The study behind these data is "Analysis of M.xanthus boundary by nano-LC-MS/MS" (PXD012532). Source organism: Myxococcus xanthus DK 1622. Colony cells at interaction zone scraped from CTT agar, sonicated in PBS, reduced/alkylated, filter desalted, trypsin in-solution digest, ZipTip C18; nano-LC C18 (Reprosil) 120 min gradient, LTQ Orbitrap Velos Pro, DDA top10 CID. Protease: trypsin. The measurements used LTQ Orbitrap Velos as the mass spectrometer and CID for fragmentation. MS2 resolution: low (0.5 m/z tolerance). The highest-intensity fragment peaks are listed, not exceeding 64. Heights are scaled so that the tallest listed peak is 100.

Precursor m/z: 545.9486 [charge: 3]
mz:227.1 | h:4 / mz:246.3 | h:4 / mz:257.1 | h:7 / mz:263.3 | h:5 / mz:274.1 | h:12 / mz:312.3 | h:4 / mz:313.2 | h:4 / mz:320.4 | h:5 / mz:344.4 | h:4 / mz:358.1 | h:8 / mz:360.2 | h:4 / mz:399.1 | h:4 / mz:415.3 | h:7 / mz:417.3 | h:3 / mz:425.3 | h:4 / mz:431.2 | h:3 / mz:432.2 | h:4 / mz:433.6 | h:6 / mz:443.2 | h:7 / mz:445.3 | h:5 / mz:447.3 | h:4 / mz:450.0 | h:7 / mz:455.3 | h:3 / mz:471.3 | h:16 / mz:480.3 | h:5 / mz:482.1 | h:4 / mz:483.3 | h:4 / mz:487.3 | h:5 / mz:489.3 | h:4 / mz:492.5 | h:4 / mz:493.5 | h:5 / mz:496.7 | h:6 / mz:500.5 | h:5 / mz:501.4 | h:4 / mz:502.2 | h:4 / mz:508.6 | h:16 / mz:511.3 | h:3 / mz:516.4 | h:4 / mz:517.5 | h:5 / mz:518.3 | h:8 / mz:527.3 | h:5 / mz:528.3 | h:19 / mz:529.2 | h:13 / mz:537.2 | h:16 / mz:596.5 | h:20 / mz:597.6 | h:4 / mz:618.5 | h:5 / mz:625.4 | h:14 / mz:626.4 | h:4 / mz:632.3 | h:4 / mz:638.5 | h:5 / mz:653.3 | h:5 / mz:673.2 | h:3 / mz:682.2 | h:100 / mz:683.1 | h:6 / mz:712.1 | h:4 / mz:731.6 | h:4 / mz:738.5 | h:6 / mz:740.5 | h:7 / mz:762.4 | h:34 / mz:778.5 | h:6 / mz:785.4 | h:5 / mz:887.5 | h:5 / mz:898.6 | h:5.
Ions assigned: 312.3 is y2 +HR, 425.3 is y3 +L, 625.4 is y5 +EA, 738.5 is y6 +I, 596.5 is y10 2+, 682.2 is y12 2+ +GN, 762.4 is y13 2+ +C[Carbamidomethyl], 508.6 is y13 3+, 274.1 is b2 +LC[Carbamidomethyl], 445.3 is b4 +GN, 785.4 is b7 +PEN, 898.6 is b8 +L, 626.4 is y5 isotope
Interpretation: LC[Carbamidomethyl]GNPENLIEALHR - 99%
Chemical formula: C69H114N22O22S; Theoretical neutral mass: 1634.8199 Da; Mass error: +2.5 ppm; Share of listed intensity explained: 44%; Residues whose order the peaks leave open: G3-N4, P5-N7, E10-A11, H13-R14